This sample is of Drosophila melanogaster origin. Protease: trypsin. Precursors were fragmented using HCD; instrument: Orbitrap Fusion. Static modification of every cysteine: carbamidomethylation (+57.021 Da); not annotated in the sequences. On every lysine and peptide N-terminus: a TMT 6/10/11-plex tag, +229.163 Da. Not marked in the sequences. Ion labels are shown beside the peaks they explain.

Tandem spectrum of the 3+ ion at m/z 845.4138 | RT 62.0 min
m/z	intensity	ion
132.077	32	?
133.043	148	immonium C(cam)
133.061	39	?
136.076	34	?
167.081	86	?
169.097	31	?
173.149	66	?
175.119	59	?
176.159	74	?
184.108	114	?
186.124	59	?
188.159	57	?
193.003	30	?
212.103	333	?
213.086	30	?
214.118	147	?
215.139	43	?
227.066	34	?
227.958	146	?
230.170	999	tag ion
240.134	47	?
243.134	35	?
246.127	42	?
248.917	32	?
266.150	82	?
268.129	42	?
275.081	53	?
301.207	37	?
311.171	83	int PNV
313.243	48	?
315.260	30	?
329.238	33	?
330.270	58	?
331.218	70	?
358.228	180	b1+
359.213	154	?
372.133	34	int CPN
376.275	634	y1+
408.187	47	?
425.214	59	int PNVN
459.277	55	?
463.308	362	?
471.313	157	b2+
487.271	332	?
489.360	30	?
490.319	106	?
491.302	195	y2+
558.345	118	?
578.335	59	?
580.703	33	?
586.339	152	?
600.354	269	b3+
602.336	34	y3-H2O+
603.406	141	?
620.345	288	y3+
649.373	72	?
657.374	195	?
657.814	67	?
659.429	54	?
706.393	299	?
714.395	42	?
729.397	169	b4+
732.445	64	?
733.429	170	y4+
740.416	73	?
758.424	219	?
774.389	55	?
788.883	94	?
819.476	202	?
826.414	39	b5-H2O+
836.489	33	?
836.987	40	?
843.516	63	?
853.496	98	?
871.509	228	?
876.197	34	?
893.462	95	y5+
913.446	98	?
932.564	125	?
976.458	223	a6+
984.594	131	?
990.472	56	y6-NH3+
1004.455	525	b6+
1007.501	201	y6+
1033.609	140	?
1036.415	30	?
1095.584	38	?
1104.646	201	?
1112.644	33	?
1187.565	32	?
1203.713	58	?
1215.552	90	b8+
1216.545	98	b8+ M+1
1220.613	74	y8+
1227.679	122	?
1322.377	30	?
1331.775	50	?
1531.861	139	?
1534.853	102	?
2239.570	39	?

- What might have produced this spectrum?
  QLEEDCPNVNVNCLEDK
Conf.: 99%

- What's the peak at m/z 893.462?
  The peak at m/z 893.462 belongs to y5+, i.e. the last 5 residues (CLEDK), charge 1+.

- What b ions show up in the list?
  b1, b2, b3, b4, b6 and b8.